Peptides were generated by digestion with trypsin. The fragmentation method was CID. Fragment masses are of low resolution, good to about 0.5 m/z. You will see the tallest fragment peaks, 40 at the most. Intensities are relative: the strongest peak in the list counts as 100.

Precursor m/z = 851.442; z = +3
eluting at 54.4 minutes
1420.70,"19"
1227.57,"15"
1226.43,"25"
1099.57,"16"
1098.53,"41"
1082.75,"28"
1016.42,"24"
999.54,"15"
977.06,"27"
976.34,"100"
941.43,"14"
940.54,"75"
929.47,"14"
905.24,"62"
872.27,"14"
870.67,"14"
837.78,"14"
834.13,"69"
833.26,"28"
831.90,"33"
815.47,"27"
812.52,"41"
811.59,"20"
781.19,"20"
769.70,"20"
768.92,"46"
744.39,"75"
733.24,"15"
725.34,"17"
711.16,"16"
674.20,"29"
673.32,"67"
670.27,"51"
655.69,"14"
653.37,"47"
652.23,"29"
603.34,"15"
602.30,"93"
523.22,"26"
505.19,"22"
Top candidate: FAAVPSGGGAIAVGAPAAASGGAAAPAAESK [90%]
Chemical formula: C111H178N32O37
Calculated monoisotopic mass: 2551.3031 Da
Cleavages seen: 9 of 30
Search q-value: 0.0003
Observed mass: 2551.304 Da
Order not fixed by the main ion series: F1-V4, P5-A12, G14-A18, G21-A24, A27-K31
Explained peaks:
505.19  y5+
602.30  y6+
603.34  y6+ iso1
653.37  b16-H2O++
673.32  y7+
674.20  y7+ iso1
733.24  b18++
744.39  y8+ or b9+
768.92  b19++
812.52  b20++
815.47  y9+ or b10+
831.90  b21-H2O++
905.24  y22++ or b23++
929.47  y11+
940.54  b24++
976.34  b25++
999.54  b12+
1016.42  y12+
1082.75  y27++
1098.53  b13+
1099.57  b13+ iso1